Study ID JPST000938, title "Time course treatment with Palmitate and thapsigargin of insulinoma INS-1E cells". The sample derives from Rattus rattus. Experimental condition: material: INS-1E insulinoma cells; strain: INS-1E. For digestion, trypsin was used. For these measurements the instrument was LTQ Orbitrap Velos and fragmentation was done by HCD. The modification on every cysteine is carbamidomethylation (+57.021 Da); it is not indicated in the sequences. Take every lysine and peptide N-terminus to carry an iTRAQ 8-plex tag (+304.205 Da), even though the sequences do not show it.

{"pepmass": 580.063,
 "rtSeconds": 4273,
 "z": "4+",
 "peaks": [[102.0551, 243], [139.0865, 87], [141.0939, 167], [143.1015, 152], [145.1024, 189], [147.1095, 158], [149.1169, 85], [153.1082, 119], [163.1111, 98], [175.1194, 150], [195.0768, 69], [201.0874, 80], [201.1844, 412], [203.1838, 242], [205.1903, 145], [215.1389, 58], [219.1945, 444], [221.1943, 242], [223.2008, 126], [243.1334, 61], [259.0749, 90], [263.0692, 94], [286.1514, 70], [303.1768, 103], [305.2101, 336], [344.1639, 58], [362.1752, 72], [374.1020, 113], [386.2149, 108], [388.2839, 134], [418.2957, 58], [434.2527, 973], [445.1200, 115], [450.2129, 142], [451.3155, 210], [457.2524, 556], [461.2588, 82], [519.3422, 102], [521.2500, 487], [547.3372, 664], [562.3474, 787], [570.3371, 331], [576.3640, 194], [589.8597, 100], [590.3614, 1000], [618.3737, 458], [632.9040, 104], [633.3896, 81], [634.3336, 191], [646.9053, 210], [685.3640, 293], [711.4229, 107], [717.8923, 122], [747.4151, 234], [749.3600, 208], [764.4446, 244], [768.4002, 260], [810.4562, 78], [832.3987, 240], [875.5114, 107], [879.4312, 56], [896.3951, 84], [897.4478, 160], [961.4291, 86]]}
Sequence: ELAEKLEM(+15.99)DLAM(+15.99)QR
Certainty: 0.99
Lower-ranked matches: none
Molecular formula: C84[13C]14H169N25[15N]2O32S2; Share of listed intensity explained: 55%; Bonds covered: 13 of 13; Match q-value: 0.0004; Neutral mass: 2316.223 Da; Stretches of unproven order: none
Peak assignments: {"Imm-E": 102.0551, "y1": 175.1194, "y2-17": 286.1514, "y2": 303.1768, "whole tag": 305.2101, "y3-64": 386.2149, "b1": 434.2527, "y3": 450.2129, "y4-64": 457.2524, "a2": 519.3422, "y4": 521.2500, "b2": 547.3372, "y5-64": 570.3371, "b5(2+)": 590.3614, "b3": 618.3737, "internal-AEK": 633.3896, "y5": 634.3336, "b6(2+)": 646.9053, "y6-64": 685.3640, "b7(2+)": 711.4229, "b4": 747.4151, "y6": 749.3600, "y7-64": 832.3987, "y7": 896.3951, "y8-64": 961.4291}